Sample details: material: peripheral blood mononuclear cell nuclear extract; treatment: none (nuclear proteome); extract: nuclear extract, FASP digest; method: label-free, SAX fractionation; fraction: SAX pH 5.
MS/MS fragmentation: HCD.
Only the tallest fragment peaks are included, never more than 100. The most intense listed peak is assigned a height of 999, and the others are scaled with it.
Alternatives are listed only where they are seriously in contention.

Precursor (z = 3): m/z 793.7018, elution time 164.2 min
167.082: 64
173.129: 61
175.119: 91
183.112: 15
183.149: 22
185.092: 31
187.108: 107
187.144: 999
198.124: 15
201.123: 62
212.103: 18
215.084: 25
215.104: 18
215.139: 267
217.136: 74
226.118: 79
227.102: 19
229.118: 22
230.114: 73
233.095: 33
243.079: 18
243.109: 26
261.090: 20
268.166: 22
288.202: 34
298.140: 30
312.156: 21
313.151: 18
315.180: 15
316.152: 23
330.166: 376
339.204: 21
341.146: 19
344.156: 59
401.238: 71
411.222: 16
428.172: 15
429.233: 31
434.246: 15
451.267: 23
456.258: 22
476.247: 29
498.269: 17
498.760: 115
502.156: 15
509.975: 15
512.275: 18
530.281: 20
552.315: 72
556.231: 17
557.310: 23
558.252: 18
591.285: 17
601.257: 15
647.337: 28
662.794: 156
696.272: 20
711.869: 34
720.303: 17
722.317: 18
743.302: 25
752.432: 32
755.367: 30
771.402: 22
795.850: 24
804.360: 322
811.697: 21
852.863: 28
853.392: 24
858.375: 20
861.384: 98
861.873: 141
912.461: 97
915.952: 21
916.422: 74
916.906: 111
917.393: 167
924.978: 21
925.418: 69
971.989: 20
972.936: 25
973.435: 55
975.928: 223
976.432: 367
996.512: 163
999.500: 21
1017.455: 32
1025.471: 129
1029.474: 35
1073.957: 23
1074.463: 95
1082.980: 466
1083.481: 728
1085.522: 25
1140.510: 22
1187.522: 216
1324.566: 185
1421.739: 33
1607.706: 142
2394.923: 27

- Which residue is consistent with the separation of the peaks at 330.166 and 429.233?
  It works out to 99.067, which fits valine (V) (residue mass 99.068).

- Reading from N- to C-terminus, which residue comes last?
  That is arginine (R).

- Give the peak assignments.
  173.129: internal-VT-CO
175.119: y1
183.112: internal-VT-H2O
187.108: internal-DV-CO
187.144: a2
201.123: internal-VT
212.103: internal-NP
215.104: internal-DV
215.139: b2
229.118: internal-LD
230.114: internal-TQ
243.109: internal-QN
288.202: y2
298.140: internal-DVT-H2O
312.156: b3-H2O
316.152: internal-DVT
330.166: b3
344.156: internal-TQN
401.238: a4
411.222: b4-H2O
429.233: b4
434.246: y3-NH3
451.267: y3
512.275: b5-H2O
530.281: b5
552.315: y4
662.794: y10 2+
752.432: y6
755.367: b7-NH3
795.850: y12-NH3 2+
804.360: y12 2+
852.863: y13-NH3 2+
861.384: y13 2+
912.461: y7
916.906: y14-NH3 2+
925.418: y14 2+
975.928: y15 2+
976.432: y15 2+ isotope
1025.471: y16 2+
1074.463: y17-NH3 2+
1082.980: y17 2+
1083.481: y17 2+ isotope
1187.522: y9
1324.566: y10
1607.706: y12

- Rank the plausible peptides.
  TLDVTQNPWHC[Carbamidomethyl]DC[Carbamidomethyl]SLTYLR (0.99)
Another precursor seems to contribute: EMEPLGWIHTQPNESPQLSPQDVTTHAK (4+), giving b2 261.090, y4 456.258, y7 771.402, y9 996.512, y13 1421.739